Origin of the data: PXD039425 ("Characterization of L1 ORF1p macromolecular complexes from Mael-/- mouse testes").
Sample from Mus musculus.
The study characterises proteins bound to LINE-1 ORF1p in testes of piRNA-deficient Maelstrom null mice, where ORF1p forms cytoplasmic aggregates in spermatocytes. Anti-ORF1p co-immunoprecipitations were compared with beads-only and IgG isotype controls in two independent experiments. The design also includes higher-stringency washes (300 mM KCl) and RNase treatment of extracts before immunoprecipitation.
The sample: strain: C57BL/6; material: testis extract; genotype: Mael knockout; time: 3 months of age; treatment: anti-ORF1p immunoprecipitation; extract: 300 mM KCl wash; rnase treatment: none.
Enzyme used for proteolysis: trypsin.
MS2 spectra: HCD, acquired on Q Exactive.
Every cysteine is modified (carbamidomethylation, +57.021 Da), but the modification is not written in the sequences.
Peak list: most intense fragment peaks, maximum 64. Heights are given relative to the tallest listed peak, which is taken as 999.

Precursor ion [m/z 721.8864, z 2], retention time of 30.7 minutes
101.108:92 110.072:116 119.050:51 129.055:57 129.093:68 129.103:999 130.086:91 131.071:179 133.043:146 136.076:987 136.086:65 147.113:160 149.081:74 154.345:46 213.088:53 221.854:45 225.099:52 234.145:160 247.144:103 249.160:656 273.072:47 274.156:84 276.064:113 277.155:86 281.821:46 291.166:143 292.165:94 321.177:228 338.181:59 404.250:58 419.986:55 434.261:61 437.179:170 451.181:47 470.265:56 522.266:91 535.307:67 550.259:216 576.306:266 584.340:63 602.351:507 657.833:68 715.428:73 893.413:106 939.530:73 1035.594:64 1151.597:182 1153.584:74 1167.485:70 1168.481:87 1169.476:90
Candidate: KYPDSHLPTLGSK (prob. 99%)
PTMs: none
Chemical formula: C65H103N17O20
Calculated monoisotopic mass: 1441.7565 Da
Bonds covered: 9 of 12
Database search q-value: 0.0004
Order not shown by the fragments: P3-D4, S5-H6, P8-T9
Peak identities:
101.108 → a1
110.072 → H immonium
129.103 → y1-H2O
130.086 → y1-NH3
136.076 → Y immonium
147.113 → y1
213.088 → internal-PD
225.099 → internal-SH
234.145 → y2
274.156 → b2-H2O
291.166 → y3
292.165 → b2
338.181 → internal-SHL
404.250 → y4
437.179 → internal-PDSH
470.265 → y9²⁺
550.259 → internal-PDSHL
576.306 → y11²⁺
584.340 → y6-H2O
602.351 → y6
657.833 → y12²⁺
715.428 → y7
939.530 → y9
1151.597 → y11